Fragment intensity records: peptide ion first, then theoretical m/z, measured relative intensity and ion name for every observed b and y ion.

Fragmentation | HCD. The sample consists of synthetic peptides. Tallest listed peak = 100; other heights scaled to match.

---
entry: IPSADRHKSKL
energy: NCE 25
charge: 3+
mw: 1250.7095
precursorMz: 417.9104
msms:
- [211.144, 2, "b2"]
- [347.229, 1, "y3"]
- [384.746, 1, "y6++"]
- [477.778, 2, "y8++"]
- [521.294, 24, "y9++"]
- [560.815, 7, "b10++"]
- [569.820, 100, "y10++"]

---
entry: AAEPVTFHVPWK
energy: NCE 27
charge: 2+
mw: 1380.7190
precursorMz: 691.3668
msms:
- [143.081, 26, "b2"]
- [147.113, 5, "y1"]
- [272.124, 10, "b3"]
- [333.192, 4, "y2"]
- [369.177, 2, "b4"]
- [430.245, 36, "y3"]
- [457.748, 3, "y7++"]
- [468.245, 2, "b5"]
- [507.282, 2, "y8++"]
- [529.313, 7, "y4"]
- [555.808, 100, "y9++"]
- [569.293, 2, "b6"]
- [620.330, 8, "y10++"]
- [655.848, 3, "y11++"]
- [666.372, 6, "y5"]
- [813.441, 7, "y6"]
- [853.420, 6, "b8"]
- [914.488, 19, "y7"]
- [952.489, 13, "b9"]
- [1013.557, 5, "y8"]
- [1110.609, 38, "y9"]
- [1235.621, 2, "b11"]
- [1239.652, 2, "y10"]

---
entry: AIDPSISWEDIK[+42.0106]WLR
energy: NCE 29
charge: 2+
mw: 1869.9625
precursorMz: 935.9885
msms:
- [175.119, 15, "y1"]
- [185.128, 15, "b2"]
- [288.203, 11, "y2"]
- [300.155, 18, "b3"]
- [474.282, 14, "y3"]
- [484.240, 10, "b5"]
- [597.324, 13, "b6"]
- [644.388, 20, "y4"]
- [684.356, 3, "b7"]
- [757.472, 15, "y5"]
- [786.414, 31, "y12++"]
- [872.499, 25, "y6"]
- [1001.541, 33, "y7"]
- [1187.621, 40, "y8"]
- [1274.653, 100, "y9"]
- [1387.737, 11, "y10"]
- [1474.769, 10, "y11"]
- [1571.822, 11, "y12"]